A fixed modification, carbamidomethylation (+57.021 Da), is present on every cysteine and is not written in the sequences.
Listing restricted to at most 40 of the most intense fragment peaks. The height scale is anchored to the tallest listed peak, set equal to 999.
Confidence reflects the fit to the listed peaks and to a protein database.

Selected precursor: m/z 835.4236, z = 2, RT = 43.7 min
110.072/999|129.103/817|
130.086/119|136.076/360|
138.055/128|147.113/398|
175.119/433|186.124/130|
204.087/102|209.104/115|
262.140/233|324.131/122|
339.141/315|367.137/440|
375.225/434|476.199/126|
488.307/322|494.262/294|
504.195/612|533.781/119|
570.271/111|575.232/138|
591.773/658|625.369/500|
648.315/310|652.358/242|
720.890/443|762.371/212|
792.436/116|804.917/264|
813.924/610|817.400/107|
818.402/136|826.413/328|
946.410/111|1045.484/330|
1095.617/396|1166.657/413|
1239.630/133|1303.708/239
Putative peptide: (carb)-ADHHATNGVVHLIDK 99%
PTMs: carbamylation on the N-terminus; Formula: C71H112N24O23; Precursor error: -0.3 ppm; Explained intensity: 75%; Cleavages seen: 10 of 14; From protein: Transforming growth factor-beta-induced protein ig-h3 (TGFBI, Q15582); Location: 220-234; Residues the ladder does not order: A1-D2, T6-V9
Fragment annotation: {"110.072": "imm H", "129.103": "y(1)-H2O", "130.086": "y(1)-NH3", "147.113": "y(1)", "209.104": "int. HA", "262.140": "y(2)", "339.141": "a(3)", "367.137": "b(3)", "375.225": "y(3)", "476.199": "a(4)", "488.307": "y(4)", "504.195": "b(4)", "575.232": "b(5)", "591.773": "b(11)++", "625.369": "y(5)", "648.315": "b(12)++", "652.358": "y(12)++", "720.890": "y(13)++", "762.371": "b(14)++", "826.413": "precursor-H2O++", "946.410": "b(9)", "1045.484": "b(10)", "1095.617": "y(10)", "1166.657": "y(11)", "1303.708": "y(12)"}

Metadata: Derived from Homo sapiens. Recorded for this sample: material: bladder tissue; method: LC-MS/MS, Q Exactive HF. The proteins underwent trypsin digestion. Fragmentation by HCD.